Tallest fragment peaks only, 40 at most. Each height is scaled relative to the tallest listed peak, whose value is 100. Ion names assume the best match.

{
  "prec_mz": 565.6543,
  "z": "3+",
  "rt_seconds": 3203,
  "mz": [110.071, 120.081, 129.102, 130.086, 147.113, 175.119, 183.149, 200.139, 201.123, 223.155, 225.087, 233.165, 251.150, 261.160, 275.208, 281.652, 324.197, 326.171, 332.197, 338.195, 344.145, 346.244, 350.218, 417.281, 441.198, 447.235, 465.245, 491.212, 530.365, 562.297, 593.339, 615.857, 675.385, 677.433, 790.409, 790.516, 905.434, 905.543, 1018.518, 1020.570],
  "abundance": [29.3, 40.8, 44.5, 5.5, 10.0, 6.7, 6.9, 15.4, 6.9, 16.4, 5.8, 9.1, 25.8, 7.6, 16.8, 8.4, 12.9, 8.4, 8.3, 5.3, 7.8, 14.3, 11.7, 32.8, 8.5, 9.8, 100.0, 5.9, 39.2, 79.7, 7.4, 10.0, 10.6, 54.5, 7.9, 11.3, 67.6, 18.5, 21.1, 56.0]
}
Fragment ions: {"y1": 147.113, "y2": 275.208, "y3": 346.244, "y4": 417.281, "y5": 530.365, "y6": 677.433, "y7": 790.516, "y8": 905.543, "y9": 1020.570, "y11^2": 615.857, "b2": 251.150, "b3": 350.218, "b4": 465.245, "b5": 562.297, "b5^2": 281.652, "b6": 675.385, "b6^2": 338.195, "b7": 790.409, "b8": 905.434, "b9": 1018.518, "y1-H2O": 129.102, "y1-NH3": 130.086, "b4-H2O": 447.235, "a2": 223.155, "AK internal": 200.139, "LF-CO internal": 233.165, "LF internal": 261.160, "DPI internal": 326.171, "FLA internal": 332.197, "IDD internal": 344.145, "DPID internal": 441.198, "DDLF internal": 491.212, "H immonium": 110.071, "F immonium": 120.081}
Rank 1: HLVDPIDDLFLAAKK [0.99]
PTMs: none
Mass error: +0.5 ppm
Matched intensity: 95%
Bond coverage: 13 of 14
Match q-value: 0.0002
Protein match: D-glutamate cyclase, mitochondrial (DGLUCY, Q7Z3D6)
Observed mass: 1693.941 Da
Residues the ladder does not order: H1-L2

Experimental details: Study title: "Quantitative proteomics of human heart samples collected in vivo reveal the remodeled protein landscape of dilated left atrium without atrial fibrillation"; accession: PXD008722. This sample is of Homo sapiens origin. Proteins were cut into peptides with trypsin. Peptides were fragmented with HCD and the spectra were recorded on Q Exactive.